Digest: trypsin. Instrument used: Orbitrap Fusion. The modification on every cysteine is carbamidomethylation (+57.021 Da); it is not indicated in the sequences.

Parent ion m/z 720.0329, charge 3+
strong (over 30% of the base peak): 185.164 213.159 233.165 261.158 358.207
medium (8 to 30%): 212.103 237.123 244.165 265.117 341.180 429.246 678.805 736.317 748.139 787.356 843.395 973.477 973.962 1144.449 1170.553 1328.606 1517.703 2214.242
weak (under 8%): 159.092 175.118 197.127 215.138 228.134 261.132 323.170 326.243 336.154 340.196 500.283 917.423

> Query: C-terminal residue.
The residue is lysine (K).

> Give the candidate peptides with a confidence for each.
IVLFLTDGEHQEEFAAPNK
Match probability: 0.99
Next best: none

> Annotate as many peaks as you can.
185.164	a2
197.127	int(LT-H2O)
212.103	int(PN)
213.159	b2
215.138	int(LT)
261.158	y2
326.243	b3
340.196	y3-H2O
341.180	y3-NH3
358.207	y3
429.246	y4
500.283	y5
678.805	y12++
736.317	y13++
843.395	y15++
973.477	y17++
1170.553	y10